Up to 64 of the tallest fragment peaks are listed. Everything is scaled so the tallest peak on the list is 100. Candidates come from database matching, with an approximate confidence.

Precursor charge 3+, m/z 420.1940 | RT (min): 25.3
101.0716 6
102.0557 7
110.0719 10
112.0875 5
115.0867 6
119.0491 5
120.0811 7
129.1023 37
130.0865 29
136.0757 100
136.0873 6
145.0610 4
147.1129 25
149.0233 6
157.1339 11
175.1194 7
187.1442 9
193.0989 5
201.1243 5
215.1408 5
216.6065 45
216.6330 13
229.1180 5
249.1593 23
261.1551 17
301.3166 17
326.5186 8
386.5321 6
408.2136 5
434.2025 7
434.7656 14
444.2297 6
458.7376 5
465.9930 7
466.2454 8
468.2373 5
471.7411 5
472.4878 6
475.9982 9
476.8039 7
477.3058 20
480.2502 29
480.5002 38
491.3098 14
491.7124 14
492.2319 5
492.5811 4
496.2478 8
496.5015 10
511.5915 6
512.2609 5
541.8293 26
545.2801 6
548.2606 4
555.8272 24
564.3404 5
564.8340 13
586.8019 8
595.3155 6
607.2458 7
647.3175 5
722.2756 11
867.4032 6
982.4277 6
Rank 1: YLDGYDRDNK
Certainty: firm
PTMs: none
Formula: C54H79N15O20
Precursor error: -1.9 ppm
Share of listed intensity explained: 35%
Protein's organism: Mus musculus
Measured neutral mass: 1257.560 Da
What each peak is:
imm. R-NH3 112.0875
y1-H2O 129.1023
y1-NH3 130.0865
imm. Y 136.0757
y1 147.1129
a2 249.1593
y2 261.1551
y7 2+ 434.2025
y8 2+ 491.7124
y9 2+ 548.2606
y5 647.3175
y7 867.4032
y8 982.4277

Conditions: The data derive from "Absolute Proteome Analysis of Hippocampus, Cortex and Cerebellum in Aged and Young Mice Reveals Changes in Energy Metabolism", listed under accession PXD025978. Sampled organism(s): Mus musculus. Recorded for this sample: strain: C57BL/10J; extract: SDS lysate, MED FASP LysC and trypsin digest. Proteins were digested with trypsin. The fragmentation method was HCD, and the measurements were made on Q Exactive HF.